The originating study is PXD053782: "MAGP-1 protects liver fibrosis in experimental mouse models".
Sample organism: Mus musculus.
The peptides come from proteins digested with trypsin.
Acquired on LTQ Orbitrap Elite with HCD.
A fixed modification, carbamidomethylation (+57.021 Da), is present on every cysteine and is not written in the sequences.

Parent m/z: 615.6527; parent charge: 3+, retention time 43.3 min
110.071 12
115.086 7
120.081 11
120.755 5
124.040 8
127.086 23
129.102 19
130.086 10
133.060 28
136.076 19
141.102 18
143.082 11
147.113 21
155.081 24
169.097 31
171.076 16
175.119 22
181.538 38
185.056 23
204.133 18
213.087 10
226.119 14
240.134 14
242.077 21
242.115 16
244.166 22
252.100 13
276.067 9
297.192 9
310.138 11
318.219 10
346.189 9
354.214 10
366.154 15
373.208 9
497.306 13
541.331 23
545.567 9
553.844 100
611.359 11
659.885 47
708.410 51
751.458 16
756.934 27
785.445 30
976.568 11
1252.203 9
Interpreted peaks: y1 = 175.119 | y9++ = 497.306 | y10++ = 553.844 | y11++ = 611.359 | y12++ = 659.885 | y13++ = 708.410 | y14++ = 756.934 | y15++ = 785.445 | b2 = 276.067 | y9-NH3 = 976.568 | internal PPD = 310.138
Call: DCGPPPDIPNARPILGR
How sure: 0.99
PTMs: only the fixed ones
Mass error: -0.0 ppm
Cleavages seen: 8 of 16
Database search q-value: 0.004
Measured neutral mass: 1843.936 Da
Cleavage: one end was not made by the enzyme
Order taken from the database: D1-C2, P9-G16